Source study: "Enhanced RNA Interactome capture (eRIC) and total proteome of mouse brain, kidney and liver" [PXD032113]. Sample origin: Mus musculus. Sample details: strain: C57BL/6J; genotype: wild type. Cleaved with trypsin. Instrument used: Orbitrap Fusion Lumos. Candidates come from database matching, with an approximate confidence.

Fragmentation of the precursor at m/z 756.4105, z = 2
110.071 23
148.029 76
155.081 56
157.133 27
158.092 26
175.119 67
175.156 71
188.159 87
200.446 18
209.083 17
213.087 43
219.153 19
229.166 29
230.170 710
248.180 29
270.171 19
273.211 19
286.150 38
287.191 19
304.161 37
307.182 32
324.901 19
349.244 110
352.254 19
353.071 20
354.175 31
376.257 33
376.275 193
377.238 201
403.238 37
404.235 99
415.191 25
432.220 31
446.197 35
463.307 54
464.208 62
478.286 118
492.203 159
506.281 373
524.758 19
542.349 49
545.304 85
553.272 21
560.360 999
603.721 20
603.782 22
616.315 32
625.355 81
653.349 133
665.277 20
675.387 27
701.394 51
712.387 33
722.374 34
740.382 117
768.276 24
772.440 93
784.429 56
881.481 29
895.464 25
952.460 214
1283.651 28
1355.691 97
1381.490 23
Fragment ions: 376.275 = y1 | 463.307 = y2 | 560.360 = y3 | 675.387 = y4 | 772.440 = y5 | 377.238 = b1 | 506.281 = b2 | 653.349 = b3 | 740.382 = b4 | 952.460 = b6 | 542.349 = y3-18 | 722.374 = b4-18 | 349.244 = a1 | 478.286 = a2 | 625.355 = a3 | 712.387 = a4 | 213.087 = PD internal | 230.170 = tag ion
Top candidate: [TMT6plex]-FEFSPDPSK[TMT6plex] (confidence 0.99)
PTMs: a TMT 6/10/11-plex tag on the N-terminus and a TMT 6/10/11-plex tag on K9
Molecular formula: C65[13C]8H108N12[15N]2O20
Monoisotopic mass: 1510.8073 Da
Mass error: -0.6 ppm
Explained intensity: 66%
Cleavages seen: 8 of 8
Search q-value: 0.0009
Protein match: Cytochrome P450 4B1 (Cyp4b1, Q64462)
Measured neutral mass: 1510.806 Da
Residues the ladder does not order: none